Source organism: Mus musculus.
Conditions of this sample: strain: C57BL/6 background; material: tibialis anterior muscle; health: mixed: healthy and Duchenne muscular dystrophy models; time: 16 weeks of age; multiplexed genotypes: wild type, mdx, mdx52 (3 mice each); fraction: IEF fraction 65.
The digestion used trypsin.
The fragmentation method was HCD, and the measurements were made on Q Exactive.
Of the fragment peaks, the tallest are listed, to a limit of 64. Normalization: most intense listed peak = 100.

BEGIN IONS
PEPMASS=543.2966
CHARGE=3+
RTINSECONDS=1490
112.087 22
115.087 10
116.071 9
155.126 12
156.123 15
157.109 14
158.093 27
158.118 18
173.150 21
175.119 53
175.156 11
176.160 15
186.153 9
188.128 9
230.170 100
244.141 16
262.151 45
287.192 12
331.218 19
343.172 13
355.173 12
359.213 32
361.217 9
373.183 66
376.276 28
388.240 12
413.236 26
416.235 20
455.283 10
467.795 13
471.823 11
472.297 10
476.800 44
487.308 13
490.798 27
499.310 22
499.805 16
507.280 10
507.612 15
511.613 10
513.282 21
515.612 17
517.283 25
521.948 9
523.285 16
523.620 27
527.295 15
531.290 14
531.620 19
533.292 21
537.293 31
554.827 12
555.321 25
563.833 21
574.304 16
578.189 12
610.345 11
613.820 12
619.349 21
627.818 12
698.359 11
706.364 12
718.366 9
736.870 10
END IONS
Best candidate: [TMT6plex]-EILK[TMT6plex]EQESR + a calcium ion in place of two protons (+37.947 Da) (site open), 90%
From protein: Parkinson disease protein 7 homolog (Park7, Q99LX0)
Protein positions: 90-98
Organism: Mus musculus
Ions assigned: tag ion 230.170; y_3-H2O 373.183; y_1 175.119; y_2 262.151; b_1 359.213; parent-H2O+++ 537.293; y_1-NH3 158.093; b_5++ 555.321; Imm-R-NH3 112.087; b_6++ 619.349; a_1 331.218; y_2-H2O 244.141; y_1-H2O 157.109; b_4++ 471.823; b_6-H2O++ 610.345; b_2 472.297